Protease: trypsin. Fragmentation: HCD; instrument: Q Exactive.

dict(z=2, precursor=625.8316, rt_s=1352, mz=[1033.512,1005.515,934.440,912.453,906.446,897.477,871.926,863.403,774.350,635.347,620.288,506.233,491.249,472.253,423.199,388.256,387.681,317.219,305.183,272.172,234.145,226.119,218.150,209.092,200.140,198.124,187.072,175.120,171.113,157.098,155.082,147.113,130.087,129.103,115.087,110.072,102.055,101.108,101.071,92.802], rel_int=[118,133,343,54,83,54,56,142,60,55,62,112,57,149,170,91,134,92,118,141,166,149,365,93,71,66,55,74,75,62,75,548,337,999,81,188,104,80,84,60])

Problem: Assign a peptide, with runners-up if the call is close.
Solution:
#1 RAYDNATAAVAK, 99%

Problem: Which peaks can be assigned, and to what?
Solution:
- 101.108: Imm-K
- 129.103: y1-H2O+
- 130.087: y1-NH3+
- 147.113: y1+
- 171.113: internal-AV
- 200.140: y2-H2O+
- 218.150: y2+
- 317.219: y3+
- 387.681: b7-H2O++
- 388.256: y4+
- 423.199: b8-H2O++
- 506.233: b4+
- 774.350: b7-H2O+
- 863.403: b8+
- 906.446: a9+
- 934.440: b9+
- 1005.515: a10+
- 1033.512: b10+

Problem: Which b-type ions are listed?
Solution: b4, b8, b9 and b10.

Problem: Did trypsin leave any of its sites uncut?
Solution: The sequence shows 1: after R1.

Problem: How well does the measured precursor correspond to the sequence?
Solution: The expected m/z is 625.8280, making the error +5.7 ppm.